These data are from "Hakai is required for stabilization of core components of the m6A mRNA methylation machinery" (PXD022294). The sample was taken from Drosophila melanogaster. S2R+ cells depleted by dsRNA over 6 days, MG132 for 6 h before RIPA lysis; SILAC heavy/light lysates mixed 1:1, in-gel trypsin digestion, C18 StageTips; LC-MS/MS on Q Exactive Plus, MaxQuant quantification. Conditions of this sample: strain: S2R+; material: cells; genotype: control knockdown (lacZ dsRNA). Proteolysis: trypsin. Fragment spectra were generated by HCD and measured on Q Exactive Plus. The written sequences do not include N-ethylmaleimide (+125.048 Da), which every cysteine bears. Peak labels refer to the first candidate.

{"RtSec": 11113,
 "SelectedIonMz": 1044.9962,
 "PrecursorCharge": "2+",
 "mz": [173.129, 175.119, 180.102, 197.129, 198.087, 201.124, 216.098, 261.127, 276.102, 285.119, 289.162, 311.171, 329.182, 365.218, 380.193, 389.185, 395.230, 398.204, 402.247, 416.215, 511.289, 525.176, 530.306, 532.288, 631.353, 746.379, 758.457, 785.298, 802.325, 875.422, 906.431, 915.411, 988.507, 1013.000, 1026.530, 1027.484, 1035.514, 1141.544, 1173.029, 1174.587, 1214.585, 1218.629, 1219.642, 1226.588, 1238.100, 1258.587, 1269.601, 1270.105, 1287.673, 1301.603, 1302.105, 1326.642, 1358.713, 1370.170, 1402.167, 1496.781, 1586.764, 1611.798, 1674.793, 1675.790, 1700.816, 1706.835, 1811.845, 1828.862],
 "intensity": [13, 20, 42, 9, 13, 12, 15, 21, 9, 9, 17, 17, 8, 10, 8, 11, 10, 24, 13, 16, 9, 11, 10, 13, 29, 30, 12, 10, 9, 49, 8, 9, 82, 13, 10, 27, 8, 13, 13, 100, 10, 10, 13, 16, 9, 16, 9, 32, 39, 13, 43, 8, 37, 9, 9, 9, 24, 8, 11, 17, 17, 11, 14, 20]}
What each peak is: {"175.119": "y1", "197.129": "b2-CH4SO", "261.127": "b2", "276.102": "int. M(ox)Q", "289.162": "y2", "389.185": "b3", "402.247": "y3", "530.306": "y4", "631.353": "y5", "746.379": "y6", "785.298": "b6-NH3", "802.325": "b6", "875.422": "y7", "906.431": "y14-NH3^2", "915.411": "b7", "988.507": "y8", "1013.000": "p-CH4SO^2", "1174.587": "y9", "1287.673": "y10", "1358.713": "y11", "1586.764": "y12", "1700.816": "y13", "1811.845": "y14-NH3", "1828.862": "y14"}
Ranking:
1. LM(ox)QNCALWLEDTQINR (near certain, 99%)
Modifications: oxidation on M2; Molecular formula: C89H141N25O29S2; Mass error: +0.5 ppm; Share of listed intensity explained: 51%; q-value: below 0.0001; From protein: Ectopic P granules protein 5 homolog (Epg5, Q9VE34); Observed mass: 2087.978 Da; Order taken from the database: L1-M2